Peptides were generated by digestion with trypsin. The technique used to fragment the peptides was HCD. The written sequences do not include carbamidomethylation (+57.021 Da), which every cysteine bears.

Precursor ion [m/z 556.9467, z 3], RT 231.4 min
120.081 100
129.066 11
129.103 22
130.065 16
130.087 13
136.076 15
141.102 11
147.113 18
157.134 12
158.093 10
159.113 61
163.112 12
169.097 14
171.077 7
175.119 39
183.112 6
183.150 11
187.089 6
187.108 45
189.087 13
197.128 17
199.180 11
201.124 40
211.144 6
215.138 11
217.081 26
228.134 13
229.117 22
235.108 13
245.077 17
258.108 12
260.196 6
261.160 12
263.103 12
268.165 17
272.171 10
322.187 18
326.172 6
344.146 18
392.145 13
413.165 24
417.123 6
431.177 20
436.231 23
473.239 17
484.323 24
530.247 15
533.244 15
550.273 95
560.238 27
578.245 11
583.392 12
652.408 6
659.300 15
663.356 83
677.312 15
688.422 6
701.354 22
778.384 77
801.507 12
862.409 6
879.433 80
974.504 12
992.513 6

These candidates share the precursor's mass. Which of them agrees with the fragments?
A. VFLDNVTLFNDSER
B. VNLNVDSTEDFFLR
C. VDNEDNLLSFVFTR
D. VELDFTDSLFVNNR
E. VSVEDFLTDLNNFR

The peptide is VSVEDFLTDLNNFR (E). The number of matched b and y ions is 1 for A, 1 for B, 1 for C, 2 for D and 11 for E.

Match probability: 0.99
What each peak is:
- 120.081: Imm-F
- 158.093: y(1)-NH3
- 159.113: a(2)
- 169.097: b(2)-H2O
- 175.119: y(1)
- 187.108: b(2)
- 189.087: internal TD-CO
- 197.128: internal LT-H2O
- 201.124: internal VE-CO
- 215.138: internal LT
- 217.081: internal TD
- 228.134: internal LN
- 229.117: internal VE
- 235.108: internal DF-CO
- 245.077: internal ED
- 261.160: internal FL
- 263.103: internal DF
- 268.165: b(3)-H2O
- 322.187: y(2)
- 344.146: internal VED
- 392.145: internal EDF
- 431.177: internal SVED
- 436.231: y(3)
- 530.247: b(5)
- 533.244: y(4)-NH3
- 550.273: y(4)
- 659.300: b(6)-H2O
- 663.356: y(5)
- 677.312: b(6)
- 778.384: y(6)
- 862.409: y(7)-NH3
- 879.433: y(7)
- 974.504: y(8)-H2O
- 992.513: y(8)